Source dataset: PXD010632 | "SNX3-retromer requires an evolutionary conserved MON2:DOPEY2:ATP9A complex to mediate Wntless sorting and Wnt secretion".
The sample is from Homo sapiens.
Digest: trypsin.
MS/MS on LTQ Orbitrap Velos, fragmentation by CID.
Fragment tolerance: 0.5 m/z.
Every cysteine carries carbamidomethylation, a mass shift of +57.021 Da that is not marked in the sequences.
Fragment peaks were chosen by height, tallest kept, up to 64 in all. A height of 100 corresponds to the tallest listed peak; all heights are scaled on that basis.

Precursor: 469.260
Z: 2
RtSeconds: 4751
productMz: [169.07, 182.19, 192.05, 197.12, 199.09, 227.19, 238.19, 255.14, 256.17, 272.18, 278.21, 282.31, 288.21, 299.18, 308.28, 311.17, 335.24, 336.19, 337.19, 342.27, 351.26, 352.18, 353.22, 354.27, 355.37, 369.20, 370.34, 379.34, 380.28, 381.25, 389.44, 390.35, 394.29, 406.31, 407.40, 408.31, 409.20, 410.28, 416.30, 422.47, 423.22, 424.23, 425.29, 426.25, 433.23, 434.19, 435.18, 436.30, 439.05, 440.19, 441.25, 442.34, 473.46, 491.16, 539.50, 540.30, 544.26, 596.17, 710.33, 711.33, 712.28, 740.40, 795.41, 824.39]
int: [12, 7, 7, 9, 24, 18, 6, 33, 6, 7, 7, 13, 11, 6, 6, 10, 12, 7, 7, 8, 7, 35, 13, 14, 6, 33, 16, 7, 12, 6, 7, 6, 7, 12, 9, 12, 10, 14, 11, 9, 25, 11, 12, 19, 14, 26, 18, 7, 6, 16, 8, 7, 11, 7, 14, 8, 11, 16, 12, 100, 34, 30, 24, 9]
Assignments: y2 +PR(+10) 282.31; y3 +Q 410.28; y5 +DW 711.33; y6 +L 824.39; b2 +IL 227.19; b3 +D 342.27; y5 iso1 712.28
Top candidate: ILDWQPR(+10) (0.99)
Mods: a heavy SILAC label on R7
Formula: C37[13C]6H66N8[15N]4O11
Theoretical neutral mass: 936.5057 Da
Bonds covered: 5 of 6
From protein: TP53-binding protein 1 (TP53BP1, Q12888)
Residues: 1859-1865
Organism: Homo sapiens
Measured neutral mass: 936.505 Da